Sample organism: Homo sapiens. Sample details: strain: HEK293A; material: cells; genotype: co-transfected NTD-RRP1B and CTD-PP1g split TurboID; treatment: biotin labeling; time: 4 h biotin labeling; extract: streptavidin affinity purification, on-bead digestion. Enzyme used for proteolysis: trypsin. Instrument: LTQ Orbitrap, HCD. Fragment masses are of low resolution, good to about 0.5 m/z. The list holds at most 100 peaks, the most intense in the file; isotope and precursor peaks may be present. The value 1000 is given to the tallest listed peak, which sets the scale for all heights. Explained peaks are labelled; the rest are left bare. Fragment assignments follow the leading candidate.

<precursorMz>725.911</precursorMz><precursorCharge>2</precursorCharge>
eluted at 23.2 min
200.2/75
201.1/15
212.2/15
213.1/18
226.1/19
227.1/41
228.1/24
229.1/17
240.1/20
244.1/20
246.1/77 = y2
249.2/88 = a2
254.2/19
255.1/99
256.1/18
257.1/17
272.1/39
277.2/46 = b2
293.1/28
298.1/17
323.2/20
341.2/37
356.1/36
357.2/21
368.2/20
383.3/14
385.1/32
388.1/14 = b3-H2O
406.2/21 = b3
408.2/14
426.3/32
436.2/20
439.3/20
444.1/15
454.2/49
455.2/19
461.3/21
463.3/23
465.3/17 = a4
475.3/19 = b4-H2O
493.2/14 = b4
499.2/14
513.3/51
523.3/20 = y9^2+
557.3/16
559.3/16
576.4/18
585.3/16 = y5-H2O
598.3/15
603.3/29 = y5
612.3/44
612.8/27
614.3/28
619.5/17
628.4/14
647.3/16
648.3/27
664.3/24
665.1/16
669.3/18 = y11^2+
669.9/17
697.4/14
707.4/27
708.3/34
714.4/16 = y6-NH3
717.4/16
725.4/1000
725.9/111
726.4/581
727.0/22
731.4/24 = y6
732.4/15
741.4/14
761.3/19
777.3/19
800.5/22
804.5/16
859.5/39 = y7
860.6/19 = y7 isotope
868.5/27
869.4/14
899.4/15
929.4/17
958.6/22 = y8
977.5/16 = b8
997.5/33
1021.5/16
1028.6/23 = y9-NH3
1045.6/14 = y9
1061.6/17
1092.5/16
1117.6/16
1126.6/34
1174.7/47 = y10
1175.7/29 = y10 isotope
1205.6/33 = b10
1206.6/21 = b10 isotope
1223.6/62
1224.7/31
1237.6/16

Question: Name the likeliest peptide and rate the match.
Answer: LYESVKKELDVK
Confidence: very strong, 99%

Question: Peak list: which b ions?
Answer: b2, b3, b4, b8 and b10.

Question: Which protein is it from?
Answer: Proliferation marker protein Ki-67 (MKI67, P46013), residues 240 to 251.